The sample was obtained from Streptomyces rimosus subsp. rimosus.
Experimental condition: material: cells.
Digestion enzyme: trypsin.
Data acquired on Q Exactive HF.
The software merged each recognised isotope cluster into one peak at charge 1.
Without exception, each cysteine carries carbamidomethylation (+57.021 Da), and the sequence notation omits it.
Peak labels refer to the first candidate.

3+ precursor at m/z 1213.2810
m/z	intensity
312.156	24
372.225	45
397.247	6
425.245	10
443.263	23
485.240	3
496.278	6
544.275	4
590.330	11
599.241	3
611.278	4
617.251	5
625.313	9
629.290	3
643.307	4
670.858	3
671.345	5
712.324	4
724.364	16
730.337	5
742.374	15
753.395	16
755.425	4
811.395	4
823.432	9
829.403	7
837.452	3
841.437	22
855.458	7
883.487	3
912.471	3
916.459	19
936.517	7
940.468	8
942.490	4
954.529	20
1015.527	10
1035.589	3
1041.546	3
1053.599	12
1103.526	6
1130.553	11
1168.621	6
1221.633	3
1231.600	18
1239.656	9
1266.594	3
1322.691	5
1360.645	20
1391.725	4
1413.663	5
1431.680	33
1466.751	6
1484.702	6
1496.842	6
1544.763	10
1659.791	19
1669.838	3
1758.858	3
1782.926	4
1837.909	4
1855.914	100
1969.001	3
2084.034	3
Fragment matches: [(372.225, "y3 +PQK"), (443.263, "y4 +A"), (590.330, "y5 +F"), (753.395, "y6 +Y"), (916.459, "y7 +Y"), (1015.527, "y8 +V"), (1130.553, "y9 +D"), (1231.600, "y10 +T"), (1360.645, "y11 +E"), (1431.680, "y12 +A"), (1544.763, "y13 +I"), (1659.791, "y14 +D"), (1758.858, "y15 +V"), (1855.914, "y16 +P"), (1969.001, "y17 +L"), (485.240, "b6"), (629.290, "b8 +GS"), (742.374, "b9 +L"), (841.437, "b10 +V"), (954.529, "b11 +L"), (1053.599, "b12 +V"), (1168.621, "b13 +D"), (1239.656, "b14 +A"), (1669.838, "b20"), (1782.926, "b21 +L"), (1413.663, "y12-H2O"), (1837.909, "y16-H2O"), (611.278, "b8-H2O"), (724.364, "b9-H2O"), (823.432, "b10-H2O"), (936.517, "b11-H2O"), (1035.589, "b12-H2O"), (1322.691, "b15-H2O"), (1466.751, "b17-H2O"), (312.156, "int PVD"), (496.278, "int PVDIA")]
Candidates, best first:
#1 VAGADAGSLVLVDATSGAGGLPVDIAETDVYYFAPQK	99%
Chemical formula: C163H253N39O55
Calculated monoisotopic mass: 3636.8199 Da
Backbone bonds with an ion: 23 of 36